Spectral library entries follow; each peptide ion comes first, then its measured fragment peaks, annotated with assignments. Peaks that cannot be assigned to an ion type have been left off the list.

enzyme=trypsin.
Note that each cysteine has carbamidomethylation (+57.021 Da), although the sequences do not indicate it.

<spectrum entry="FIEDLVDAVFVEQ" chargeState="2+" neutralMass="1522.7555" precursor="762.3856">
<mz_values>120.0811 130.0501 147.0766 201.1236 219.1493 229.1177 233.1652 247.1443 258.1082 276.1191 358.1601 375.1891 376.1882 505.2251 522.2600 618.3103 717.3817 903.4433</mz_values>
<intensity_values>999 422 441 93 215 57 139 135 688 126 89 67 115 64 45 86 41 65</intensity_values>
<assignment>"imm. F" "y1-NH3" "y1" "DL-CO internal" "VF-CO internal" "DL internal" "a2" "VF internal" "y2-H2O" "y2" "y3-NH3" "y3" "FVE internal" "b4" "y4" "b5" "b6" "b8"</assignment>
</spectrum>
Probability: 99%

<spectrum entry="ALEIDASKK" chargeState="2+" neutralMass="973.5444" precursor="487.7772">
<mz_values>86.0935 157.1320 185.1248 216.1315 275.2023 314.1718 358.1605 433.2778 452.2587 548.3008 661.3883 772.4124 790.4309 974.5521</mz_values>
<intensity_values>55 293 291 54 56 86 24 150 60 227 451 88 999 954</intensity_values>
<assignment>"imm. L/I" "a2" "b2" "SK internal" "y2" "b3" "EID internal" "y4" "y8++" "y5" "y6" "y7-H2O" "y7" "precursor"</assignment>
</spectrum>
Probability: 99%

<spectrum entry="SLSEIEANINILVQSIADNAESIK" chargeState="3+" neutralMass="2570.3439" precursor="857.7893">
<mz_values>201.1234 228.1340 341.2185 347.2289 399.1867 417.1976 476.2711 512.2735 530.2860 547.3088 661.3515 776.3774 844.4057 847.4151 940.4617 957.4879 960.4980 1047.5323 1054.5120 1071.5295 1157.5818 1158.5675 1167.5920 1175.5902 1184.6136 1274.6699 1297.7024 1387.7535</mz_values>
<intensity_values>118 105 70 144 138 122 74 62 83 67 195 337 92 999 69 174 375 706 79 278 127 260 123 405 385 522 88 280</intensity_values>
<assignment>"b2" "NI internal" "INI internal" "y3" "b4-H2O" "b4" "y4" "b5-H2O" "b5" "y5" "y6" "y7" "b8" "y8" "b9-NH3" "b9" "y9" "y10" "b10-NH3" "b10" "y11-H2O" "y11-NH3" "b11-NH3" "y11" "b11" "y12" "b12" "y13"</assignment>
</spectrum>
Probability: 99%